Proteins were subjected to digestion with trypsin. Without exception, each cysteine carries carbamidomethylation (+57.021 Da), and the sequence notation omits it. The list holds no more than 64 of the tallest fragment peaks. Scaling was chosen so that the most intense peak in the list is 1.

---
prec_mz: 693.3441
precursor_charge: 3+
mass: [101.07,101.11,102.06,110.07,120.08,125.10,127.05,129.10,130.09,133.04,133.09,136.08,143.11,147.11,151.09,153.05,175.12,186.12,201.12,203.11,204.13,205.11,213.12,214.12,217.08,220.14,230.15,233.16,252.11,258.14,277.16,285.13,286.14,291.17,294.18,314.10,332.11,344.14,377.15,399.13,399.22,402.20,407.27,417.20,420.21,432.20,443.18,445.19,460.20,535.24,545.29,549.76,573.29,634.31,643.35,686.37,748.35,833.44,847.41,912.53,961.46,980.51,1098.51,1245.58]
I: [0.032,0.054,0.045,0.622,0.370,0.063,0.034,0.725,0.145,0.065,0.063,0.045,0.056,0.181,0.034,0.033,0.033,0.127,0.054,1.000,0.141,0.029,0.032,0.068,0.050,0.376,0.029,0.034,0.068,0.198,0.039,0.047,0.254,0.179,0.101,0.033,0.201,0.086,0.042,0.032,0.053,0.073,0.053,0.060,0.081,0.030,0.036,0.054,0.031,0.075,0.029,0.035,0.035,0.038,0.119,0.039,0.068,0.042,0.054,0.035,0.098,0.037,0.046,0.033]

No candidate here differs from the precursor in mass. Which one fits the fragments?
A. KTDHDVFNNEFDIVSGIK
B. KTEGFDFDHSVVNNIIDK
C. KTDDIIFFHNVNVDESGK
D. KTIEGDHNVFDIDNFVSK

C - KTDDIIFFHNVNVDESGK. The b and y ions that match come to 2 for A, 2 for B, 18 for C and 2 for D.

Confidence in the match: confident, 99%
Interpreted peaks:
| m/z | ion |
|---|---|
| 147.11 | y1 +K |
| 204.13 | y2 +G |
| 291.17 | y3 +S |
| 420.21 | y4 +E |
| 535.24 | y5 +D |
| 634.31 | y6 +V |
| 748.35 | y7 +N |
| 847.41 | y8 +V |
| 961.46 | y9 +N |
| 1098.51 | y10 +H |
| 549.76 | y10++ |
| 1245.58 | y11 +F |
| 230.15 | b2 +KT |
| 460.20 | b4 +DD |
| 573.29 | b5 +I |
| 686.37 | b6 +I |
| 833.44 | b7 +F |
| 980.51 | b8 +F |
| 129.10 | y1-H2O |
| 130.09 | y1-NH3 |
| 186.12 | y2-H2O |
| 402.20 | y4-H2O |
| 213.12 | b2-NH3 |
| 443.18 | b4-NH3 |
| 101.11 | a1 |
| 545.29 | a5 |
| 314.10 | TDD-H2O internal |
| 332.11 | TDD internal |
| 344.14 | DDI internal |
| 432.20 | FFH internal |
| 445.19 | TDDI internal |
| 102.06 | immonium E |
| 110.07 | immonium H |
| 120.08 | immonium F |